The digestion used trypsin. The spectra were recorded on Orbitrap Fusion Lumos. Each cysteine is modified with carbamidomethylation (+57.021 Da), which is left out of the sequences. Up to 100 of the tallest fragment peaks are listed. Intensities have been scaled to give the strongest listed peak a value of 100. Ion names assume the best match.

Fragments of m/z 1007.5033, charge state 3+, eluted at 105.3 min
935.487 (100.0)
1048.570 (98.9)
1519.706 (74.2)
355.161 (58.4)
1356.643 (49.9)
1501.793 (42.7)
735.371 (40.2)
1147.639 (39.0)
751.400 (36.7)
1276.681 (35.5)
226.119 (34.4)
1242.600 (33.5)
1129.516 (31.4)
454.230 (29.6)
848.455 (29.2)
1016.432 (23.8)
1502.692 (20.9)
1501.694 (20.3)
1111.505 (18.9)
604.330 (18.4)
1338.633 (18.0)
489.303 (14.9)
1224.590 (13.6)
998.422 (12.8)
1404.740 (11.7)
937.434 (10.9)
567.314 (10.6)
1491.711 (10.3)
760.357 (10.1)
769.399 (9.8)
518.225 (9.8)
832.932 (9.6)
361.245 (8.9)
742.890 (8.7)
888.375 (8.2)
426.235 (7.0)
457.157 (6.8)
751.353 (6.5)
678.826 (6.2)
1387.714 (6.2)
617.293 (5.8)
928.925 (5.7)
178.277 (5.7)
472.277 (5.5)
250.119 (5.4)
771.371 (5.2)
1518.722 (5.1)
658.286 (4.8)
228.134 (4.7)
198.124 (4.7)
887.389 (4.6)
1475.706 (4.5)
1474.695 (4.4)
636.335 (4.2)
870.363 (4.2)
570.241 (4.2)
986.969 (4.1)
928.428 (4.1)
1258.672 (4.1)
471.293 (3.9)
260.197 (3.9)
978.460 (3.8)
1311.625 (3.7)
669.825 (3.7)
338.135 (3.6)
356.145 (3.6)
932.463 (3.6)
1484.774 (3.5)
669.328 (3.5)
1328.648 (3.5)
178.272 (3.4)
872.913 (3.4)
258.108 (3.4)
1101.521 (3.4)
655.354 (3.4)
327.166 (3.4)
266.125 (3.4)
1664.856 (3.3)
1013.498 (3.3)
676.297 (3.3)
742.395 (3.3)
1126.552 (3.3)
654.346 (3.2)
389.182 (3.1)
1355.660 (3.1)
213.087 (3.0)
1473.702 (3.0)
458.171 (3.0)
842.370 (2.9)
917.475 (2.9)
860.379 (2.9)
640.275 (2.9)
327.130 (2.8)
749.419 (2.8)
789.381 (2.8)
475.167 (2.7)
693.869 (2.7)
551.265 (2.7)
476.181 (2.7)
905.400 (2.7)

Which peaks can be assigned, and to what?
{"260.197": "y2", "361.245": "y3", "489.303": "y4", "604.330": "y5", "735.371": "y6", "848.455": "y7", "935.487": "y8", "1048.570": "y9", "1147.639": "y10", "1276.681": "y11", "1404.740": "y12", "1501.793": "y13", "751.400": "y13++", "1664.856": "y14", "832.932": "y14++", "475.167": "b4", "888.375": "b7", "1016.432": "b8", "1129.516": "b9", "1242.600": "b10", "1356.643": "b11", "678.826": "b11++", "1519.706": "b12", "760.357": "b12++", "872.913": "b14++", "937.434": "b15++", "986.969": "b16++", "471.293": "y4-H2O", "472.277": "y4-NH3", "917.475": "y8-H2O", "1258.672": "y11-H2O", "1387.714": "y12-NH3", "693.869": "y12-H2O++", "1484.774": "y13-NH3", "742.395": "y13-H2O++", "742.890": "y13-NH3++", "213.087": "b2-H2O", "457.157": "b4-H2O", "570.241": "b5-H2O", "870.363": "b7-H2O", "998.422": "b8-H2O", "1111.505": "b9-H2O", "1224.590": "b10-H2O", "1338.633": "b11-H2O", "669.825": "b11-H2O++", "1501.694": "b12-H2O", "1502.692": "b12-NH3", "751.353": "b12-H2O++", "928.428": "b15-H2O++", "928.925": "b15-NH3++", "978.460": "b16-NH3++", "860.379": "a7", "1101.521": "a9", "1328.648": "a11", "1491.711": "a12", "198.124": "int. PQ-CO", "226.119": "int. PQ", "228.134": "int. LN", "258.108": "int. QE", "266.125": "int. HQ", "355.161": "int. PQE", "389.182": "int. YPQ", "454.230": "int. PQEV", "476.181": "int. MDQT", "518.225": "int. YPQE", "567.314": "int. PQEVI", "654.346": "int. PQEVIS"}

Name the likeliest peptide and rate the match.
Q(+0.98)TEDLYHQLLNYPQEVISIMDQTIK
Confidence: high, 95%

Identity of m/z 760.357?
m/z 760.357 is identified as b12++, representing the first 12 residues (QTEDLYHQLLNY), charge 2+.

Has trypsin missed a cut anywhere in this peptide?
The peptide contains none.